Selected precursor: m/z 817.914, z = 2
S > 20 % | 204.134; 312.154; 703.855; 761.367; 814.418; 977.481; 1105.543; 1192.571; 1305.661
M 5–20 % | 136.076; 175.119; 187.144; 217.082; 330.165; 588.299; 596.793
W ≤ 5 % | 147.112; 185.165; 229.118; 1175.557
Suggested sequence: LN(deam)TLSQYSRYGFGK
Est. probability: 0.99
PTMs: deamidation on N2 | Molecular formula: C74H111N19O23 | Calculated monoisotopic mass: 1633.8100 Da | Matched intensity: 93% | From protein: Ameloblastin (AMBN, Q9NP70) | Residues: 56-69 | Neutral mass: 1633.813 Da
Labelled peaks: 136.076 = immonium Y, 147.112 = y1, 204.134 = y2, 217.082 = int N(deam)T, 229.118 = b2, 312.154 = b3-H2O, 330.165 = b3, 596.793 = y10(2+), 703.855 = y12(2+), 761.367 = y13(2+), 814.418 = y7, 977.481 = y8, 1105.543 = y9, 1192.571 = y10, 1305.661 = y11

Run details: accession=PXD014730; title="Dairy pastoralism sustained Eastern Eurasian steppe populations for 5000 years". The origin of the sample is Homo sapiens. Sample details: material: dental calculus; extract: demineralized, SP3 protein extraction. Protein cleavage by trypsin. Spectrometer: Q Exactive.